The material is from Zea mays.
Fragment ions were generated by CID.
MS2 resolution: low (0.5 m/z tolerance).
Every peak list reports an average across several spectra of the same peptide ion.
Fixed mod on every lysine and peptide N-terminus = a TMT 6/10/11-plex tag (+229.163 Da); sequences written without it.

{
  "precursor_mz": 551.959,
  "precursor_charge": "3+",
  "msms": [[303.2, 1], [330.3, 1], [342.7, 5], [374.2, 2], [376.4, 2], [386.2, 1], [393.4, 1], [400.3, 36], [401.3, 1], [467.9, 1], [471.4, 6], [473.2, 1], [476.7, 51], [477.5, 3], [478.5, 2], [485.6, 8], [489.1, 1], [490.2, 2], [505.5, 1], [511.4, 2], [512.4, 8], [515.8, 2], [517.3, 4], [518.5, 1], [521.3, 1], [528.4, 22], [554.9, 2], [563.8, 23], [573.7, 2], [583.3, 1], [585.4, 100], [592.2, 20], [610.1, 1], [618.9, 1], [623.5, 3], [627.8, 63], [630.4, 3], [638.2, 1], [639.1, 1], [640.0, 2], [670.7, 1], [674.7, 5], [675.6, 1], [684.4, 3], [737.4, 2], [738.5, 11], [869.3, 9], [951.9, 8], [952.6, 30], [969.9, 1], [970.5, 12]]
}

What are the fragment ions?
y4	400.3
y5 +A	471.4
y6 +G	528.4
y7 +G	585.4
y8 +V	684.4
y8++	342.7
b3 +VFF	623.5
b4 +D	738.5
b6 +MT	970.5
b8++ +VG	563.8
b9++ +G	592.2
b10++ +A	627.8
y6-NH3	511.4
b6-H2O	952.6
y4 13C	401.3

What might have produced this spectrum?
{"VFFDMTVGGAPAGR": "99%"}